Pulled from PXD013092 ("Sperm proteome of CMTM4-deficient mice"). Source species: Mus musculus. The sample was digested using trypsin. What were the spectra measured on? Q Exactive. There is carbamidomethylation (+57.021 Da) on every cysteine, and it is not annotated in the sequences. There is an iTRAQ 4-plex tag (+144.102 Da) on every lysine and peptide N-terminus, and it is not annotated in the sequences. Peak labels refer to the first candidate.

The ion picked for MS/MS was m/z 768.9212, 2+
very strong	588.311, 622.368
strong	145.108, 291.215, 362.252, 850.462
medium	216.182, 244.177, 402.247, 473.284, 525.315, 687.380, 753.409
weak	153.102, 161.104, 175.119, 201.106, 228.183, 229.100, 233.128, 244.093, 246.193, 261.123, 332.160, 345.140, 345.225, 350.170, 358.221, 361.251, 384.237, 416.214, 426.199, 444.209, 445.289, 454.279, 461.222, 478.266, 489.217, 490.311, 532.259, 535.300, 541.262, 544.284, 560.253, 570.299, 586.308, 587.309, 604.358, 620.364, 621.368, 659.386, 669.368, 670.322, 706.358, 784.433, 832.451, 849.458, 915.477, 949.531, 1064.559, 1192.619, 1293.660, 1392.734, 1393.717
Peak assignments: y(1) = 291.215; y(2) = 362.252; y(3) = 525.315; y(4) = 622.368; y(5) = 753.409; y(6) = 850.462; y(7) = 949.531; y(8) = 1064.559; y(10) = 1192.619; y(11) = 1293.660; b(1) = 244.177; b(2) = 345.225; b(3) = 402.247; b(4) = 473.284; b(5) = 588.311; b(6) = 687.380; b(7) = 784.433; b(8) = 915.477; y(4)-H2O = 604.358; b(3)-H2O = 384.237; b(5)-H2O = 570.299; b(6)-H2O = 669.368; a(1) = 216.182; a(4) = 445.289; a(6) = 659.386; internal PM-CO = 201.106; internal PM = 229.100; internal PY-CO = 233.128; internal GAD = 244.093; internal PY = 261.123; internal PYA = 332.160; internal TGAD = 345.140; internal PMPY = 489.217; internal PMPYA = 560.253; tag ion = 145.108
Candidate: VTGADVPMPYAK, 99%
Modified residues: only the fixed ones
Theoretical neutral mass: 1535.8261 Da
Precursor error: +1.1 ppm
Share of listed intensity explained: 90%
Species: Mus musculus
Order taken from the database: none